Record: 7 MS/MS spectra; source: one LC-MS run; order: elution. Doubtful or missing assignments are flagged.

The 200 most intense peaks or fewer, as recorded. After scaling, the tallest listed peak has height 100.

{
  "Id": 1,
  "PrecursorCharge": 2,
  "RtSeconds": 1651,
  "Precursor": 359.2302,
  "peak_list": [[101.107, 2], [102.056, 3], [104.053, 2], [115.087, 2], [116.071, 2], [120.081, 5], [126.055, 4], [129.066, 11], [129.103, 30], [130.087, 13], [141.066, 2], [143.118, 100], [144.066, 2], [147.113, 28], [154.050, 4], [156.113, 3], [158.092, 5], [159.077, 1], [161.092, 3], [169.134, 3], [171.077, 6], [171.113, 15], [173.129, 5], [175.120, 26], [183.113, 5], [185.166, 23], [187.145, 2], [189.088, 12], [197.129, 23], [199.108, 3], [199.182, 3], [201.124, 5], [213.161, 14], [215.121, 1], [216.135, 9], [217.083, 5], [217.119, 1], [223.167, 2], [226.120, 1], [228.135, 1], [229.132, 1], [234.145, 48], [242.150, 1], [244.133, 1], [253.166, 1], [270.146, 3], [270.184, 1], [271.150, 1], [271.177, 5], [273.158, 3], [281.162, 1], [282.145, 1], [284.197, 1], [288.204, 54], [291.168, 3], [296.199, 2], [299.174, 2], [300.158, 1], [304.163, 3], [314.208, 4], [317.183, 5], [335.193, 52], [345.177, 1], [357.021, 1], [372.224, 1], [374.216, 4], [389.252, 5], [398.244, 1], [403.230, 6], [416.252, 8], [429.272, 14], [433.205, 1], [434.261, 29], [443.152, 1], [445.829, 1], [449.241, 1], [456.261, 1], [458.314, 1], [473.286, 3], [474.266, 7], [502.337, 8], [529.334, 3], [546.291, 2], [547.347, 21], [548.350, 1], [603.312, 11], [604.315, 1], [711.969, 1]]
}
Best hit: GLIVTSK
Confidence: highly likely
Alternative assignments: nothing close
Annotated peaks: 101.107 (K immonium), 129.103 (y1-H2O), 130.087 (y1-NH3), 143.118 (a2), 147.113 (y1), 161.092 (internal TS-CO), 171.077 (internal TS-H2O), 171.113 (b2), 173.129 (internal VT-CO), 183.113 (internal VT-H2O), 185.166 (internal IV-CO), 189.088 (internal TS), 201.124 (internal VT), 213.161 (internal IV), 216.135 (y2-H2O), 217.119 (y2-NH3), 234.145 (y2), 284.197 (b3), 296.199 (internal IVT-H2O), 314.208 (internal IVT), 317.183 (y3-H2O), 335.193 (y3), 416.252 (y4-H2O), 434.261 (y4), 529.334 (y5-H2O), 547.347 (y5), 548.350 (y5 isotope)

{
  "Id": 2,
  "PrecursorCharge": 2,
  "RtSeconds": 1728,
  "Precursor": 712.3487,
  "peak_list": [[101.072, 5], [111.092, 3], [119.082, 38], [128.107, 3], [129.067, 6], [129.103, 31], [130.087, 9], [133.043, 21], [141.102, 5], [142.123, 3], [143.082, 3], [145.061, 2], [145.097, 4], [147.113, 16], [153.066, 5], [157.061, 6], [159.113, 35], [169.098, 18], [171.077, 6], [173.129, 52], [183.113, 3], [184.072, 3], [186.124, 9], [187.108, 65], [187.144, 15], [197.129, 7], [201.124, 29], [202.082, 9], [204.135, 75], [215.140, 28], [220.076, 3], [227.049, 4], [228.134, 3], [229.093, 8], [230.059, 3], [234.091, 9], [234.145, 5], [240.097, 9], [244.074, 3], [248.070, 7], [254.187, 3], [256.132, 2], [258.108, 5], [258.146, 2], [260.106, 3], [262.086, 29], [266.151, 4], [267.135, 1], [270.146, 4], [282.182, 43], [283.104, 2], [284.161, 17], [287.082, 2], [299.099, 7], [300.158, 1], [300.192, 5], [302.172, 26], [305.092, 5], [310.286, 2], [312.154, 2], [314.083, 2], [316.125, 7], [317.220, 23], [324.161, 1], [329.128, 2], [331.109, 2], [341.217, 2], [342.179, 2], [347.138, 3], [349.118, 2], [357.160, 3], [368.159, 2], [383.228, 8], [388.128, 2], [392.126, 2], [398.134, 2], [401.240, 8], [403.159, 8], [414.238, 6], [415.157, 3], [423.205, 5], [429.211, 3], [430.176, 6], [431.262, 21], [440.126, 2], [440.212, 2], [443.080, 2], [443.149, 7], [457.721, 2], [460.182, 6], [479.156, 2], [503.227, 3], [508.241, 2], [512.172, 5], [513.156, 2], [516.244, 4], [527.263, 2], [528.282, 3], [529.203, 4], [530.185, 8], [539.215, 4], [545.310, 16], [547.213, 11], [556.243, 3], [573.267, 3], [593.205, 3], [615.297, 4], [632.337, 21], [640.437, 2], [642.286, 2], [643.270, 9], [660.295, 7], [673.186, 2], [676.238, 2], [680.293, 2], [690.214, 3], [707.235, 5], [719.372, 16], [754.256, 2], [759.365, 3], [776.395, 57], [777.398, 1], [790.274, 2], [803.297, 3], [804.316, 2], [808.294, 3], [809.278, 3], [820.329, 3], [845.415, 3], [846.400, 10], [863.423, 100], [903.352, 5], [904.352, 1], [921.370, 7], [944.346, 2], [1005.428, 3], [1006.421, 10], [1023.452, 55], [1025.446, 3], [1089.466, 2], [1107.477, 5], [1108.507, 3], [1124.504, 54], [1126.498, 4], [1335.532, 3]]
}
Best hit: unknown

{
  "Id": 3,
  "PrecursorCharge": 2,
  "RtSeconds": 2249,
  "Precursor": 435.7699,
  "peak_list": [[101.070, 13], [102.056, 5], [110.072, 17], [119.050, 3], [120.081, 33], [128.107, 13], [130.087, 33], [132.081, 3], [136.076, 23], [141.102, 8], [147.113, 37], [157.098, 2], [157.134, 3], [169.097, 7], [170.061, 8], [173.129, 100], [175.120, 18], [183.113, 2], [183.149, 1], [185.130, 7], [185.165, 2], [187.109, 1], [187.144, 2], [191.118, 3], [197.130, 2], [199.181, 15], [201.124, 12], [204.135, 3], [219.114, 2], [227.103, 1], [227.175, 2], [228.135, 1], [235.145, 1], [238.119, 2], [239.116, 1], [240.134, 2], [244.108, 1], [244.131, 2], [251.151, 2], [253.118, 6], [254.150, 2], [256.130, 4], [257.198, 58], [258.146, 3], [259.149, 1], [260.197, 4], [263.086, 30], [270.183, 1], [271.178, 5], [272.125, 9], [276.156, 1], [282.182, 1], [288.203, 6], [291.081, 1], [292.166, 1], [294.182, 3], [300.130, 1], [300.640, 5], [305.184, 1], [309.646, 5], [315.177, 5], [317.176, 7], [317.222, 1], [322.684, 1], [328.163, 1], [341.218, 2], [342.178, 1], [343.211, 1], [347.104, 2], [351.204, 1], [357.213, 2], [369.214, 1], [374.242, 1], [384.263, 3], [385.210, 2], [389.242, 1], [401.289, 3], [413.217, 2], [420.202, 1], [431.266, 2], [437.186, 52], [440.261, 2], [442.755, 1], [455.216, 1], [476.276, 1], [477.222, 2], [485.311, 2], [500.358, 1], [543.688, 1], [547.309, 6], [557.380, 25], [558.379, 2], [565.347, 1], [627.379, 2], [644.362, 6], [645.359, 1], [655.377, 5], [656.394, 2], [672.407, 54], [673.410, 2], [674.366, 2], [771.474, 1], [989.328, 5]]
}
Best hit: LLPASLEK
Confidence: more likely than not
Alternative assignments: nothing close
Annotated peaks: 102.056 (E immonium), 130.087 (y1-NH3), 147.113 (y1), 199.181 (a2), 227.175 (b2), 258.146 (y2-H2O), 259.149 (y2-H2O isotope), 276.156 (y2), 322.684 (y6++), 389.242 (y3), 476.276 (y4), 547.309 (y5), 644.362 (y6)

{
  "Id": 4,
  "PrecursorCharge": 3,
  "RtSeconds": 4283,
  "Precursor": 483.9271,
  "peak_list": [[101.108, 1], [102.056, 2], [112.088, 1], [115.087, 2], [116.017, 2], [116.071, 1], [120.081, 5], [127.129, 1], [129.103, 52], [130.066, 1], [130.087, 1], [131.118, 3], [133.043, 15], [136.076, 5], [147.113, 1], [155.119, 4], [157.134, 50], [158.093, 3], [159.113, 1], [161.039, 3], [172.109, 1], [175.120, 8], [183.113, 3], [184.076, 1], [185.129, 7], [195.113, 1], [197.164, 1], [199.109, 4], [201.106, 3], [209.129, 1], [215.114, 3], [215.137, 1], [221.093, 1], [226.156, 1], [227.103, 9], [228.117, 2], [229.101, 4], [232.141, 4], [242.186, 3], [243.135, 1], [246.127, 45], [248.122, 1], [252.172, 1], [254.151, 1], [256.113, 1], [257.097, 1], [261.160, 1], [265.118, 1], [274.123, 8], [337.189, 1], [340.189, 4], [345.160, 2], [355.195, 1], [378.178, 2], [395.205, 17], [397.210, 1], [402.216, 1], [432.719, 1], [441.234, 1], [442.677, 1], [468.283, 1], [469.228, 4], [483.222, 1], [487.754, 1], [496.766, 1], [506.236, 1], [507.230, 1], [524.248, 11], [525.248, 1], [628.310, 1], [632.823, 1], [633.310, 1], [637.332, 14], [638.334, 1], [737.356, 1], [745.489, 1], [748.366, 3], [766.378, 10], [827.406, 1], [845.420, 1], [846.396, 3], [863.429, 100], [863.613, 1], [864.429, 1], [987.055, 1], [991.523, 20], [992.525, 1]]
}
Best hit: unidentified

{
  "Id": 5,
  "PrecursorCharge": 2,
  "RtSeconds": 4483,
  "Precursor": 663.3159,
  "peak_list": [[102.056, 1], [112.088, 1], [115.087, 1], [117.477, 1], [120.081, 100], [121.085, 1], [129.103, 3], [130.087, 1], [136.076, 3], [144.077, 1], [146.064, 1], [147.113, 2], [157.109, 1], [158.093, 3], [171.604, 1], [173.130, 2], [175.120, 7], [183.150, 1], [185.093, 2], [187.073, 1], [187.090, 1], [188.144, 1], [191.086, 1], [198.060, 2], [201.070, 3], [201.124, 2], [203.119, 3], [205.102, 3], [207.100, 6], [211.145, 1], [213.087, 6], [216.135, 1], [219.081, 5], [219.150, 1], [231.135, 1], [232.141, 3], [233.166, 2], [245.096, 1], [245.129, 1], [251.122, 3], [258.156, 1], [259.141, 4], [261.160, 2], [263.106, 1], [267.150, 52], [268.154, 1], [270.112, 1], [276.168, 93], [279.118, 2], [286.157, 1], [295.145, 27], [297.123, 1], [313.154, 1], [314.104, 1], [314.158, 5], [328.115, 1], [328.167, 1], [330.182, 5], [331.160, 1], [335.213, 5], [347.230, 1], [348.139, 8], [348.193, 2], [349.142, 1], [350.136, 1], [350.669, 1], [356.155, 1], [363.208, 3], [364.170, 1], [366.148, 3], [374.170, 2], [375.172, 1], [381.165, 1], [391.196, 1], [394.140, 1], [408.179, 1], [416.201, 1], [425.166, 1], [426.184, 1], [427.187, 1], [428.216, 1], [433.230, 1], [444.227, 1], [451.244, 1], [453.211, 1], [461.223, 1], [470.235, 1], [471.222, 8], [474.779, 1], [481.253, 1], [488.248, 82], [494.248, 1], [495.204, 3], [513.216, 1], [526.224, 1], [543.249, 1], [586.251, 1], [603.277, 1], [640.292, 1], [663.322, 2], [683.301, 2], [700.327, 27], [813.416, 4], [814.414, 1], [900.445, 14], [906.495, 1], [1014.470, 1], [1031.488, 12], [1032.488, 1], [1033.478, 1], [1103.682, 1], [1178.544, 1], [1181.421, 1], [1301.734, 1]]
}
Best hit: no reliable match

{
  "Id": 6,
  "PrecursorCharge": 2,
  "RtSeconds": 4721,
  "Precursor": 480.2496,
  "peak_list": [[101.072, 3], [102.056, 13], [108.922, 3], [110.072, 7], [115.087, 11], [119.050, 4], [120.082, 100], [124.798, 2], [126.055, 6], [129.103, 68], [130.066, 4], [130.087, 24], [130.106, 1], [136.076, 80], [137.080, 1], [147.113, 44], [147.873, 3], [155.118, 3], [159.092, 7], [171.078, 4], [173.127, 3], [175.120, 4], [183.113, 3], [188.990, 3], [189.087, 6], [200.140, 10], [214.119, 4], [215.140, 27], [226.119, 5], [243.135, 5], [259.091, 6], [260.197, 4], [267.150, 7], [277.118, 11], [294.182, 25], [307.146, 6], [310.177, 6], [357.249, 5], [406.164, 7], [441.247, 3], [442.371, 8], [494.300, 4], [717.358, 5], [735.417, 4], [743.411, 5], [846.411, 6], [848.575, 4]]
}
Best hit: not identified

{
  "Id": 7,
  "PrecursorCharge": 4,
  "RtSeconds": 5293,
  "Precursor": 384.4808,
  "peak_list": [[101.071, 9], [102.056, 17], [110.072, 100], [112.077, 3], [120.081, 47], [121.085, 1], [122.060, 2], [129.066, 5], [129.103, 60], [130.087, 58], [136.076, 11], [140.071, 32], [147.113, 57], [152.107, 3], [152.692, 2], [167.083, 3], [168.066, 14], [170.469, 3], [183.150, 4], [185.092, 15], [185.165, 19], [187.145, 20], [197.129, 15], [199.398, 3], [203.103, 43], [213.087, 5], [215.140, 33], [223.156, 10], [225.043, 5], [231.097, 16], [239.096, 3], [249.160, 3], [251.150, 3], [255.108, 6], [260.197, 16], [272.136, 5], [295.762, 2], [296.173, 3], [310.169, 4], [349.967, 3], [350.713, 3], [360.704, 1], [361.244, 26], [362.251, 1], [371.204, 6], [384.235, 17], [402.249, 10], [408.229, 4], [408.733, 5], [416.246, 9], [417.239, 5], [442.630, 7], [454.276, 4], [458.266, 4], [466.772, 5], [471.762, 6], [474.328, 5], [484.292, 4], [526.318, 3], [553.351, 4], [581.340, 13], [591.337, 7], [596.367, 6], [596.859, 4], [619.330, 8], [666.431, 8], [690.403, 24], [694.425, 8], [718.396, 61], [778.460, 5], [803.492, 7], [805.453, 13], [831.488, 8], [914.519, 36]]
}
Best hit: TELVDRPIHITLK
Confidence: highly likely
Alternative assignments: nothing close
Annotated peaks: 102.056 (E immonium), 110.072 (H immonium), 129.103 (y1-H2O), 130.087 (y1-NH3), 147.113 (y1), 203.103 (a2), 213.087 (b2-H2O), 231.097 (b2), 260.197 (y2), 361.244 (y3), 362.251 (y3 isotope), 371.204 (internal VDR), 474.328 (y4), 596.367 (y10++)

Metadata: Experimental condition: organism: Treponema sp. T19; material: cell pellet. Protein digestion was performed with trypsin. Instrument of acquisition: Q Exactive.